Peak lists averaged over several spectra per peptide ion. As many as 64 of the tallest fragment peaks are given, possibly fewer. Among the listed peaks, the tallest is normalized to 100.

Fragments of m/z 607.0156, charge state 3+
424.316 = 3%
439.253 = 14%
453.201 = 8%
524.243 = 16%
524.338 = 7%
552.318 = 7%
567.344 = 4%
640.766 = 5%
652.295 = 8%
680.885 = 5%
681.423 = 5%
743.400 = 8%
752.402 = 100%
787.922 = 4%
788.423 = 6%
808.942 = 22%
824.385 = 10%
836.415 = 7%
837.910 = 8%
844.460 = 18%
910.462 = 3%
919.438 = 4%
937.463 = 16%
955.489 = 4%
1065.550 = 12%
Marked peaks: 752.402 (b14^2); 808.942 (b15^2); 844.460 (b16^2); 937.463 (b9); 524.243 (b5); 439.253 (int. PLID); 1065.550 (b10); 824.385 (b8); 453.201 (b4); 743.400 (b14-H2O^2); 652.295 (b6); 919.438 (b9-H2O)
Proposed sequence: HSLDAQTALKPLIDLAL
Match confidence: 99%
Formula: C82H139N21O25

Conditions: Organism: Zea mays. Fragment ions were generated by CID.